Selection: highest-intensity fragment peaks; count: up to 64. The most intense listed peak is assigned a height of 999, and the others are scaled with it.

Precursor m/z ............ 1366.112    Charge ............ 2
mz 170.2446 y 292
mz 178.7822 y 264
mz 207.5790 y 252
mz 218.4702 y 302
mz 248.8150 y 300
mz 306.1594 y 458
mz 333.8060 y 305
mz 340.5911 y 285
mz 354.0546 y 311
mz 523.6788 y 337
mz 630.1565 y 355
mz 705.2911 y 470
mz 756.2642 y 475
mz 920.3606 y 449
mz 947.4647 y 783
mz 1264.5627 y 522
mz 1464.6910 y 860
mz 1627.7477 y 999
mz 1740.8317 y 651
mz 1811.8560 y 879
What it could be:
- NPDTC(cam)NAFAIYSLMADEAQIAEMR	90%
Monoisotopic mass: 2730.2088 Da; Explained intensity: 64%; Bond coverage: 7 of 23; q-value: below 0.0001; Species: Flavobacterium johnsoniae; Order not fixed by the main ion series: N1-F8, S12-L13, M14-D16, E17-E22, M23-R24
Explained peaks: 1627.7477 = y14, 1811.8560 = y16, 1464.6910 = y13, 947.4647 = y8, 1740.8317 = y15, 1264.5627 = y11, 756.2642 = b7-NH3, 306.1594 = y2, 920.3606 = b8

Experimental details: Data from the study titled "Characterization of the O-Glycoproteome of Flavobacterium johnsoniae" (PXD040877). Sample origin: Flavobacterium johnsoniae UW101. Sample details: strain: UW101; extract: SDS-PAGE gel bands, trypsin digest. Digest: trypsin. Spectra were acquired on Orbitrap Fusion Lumos.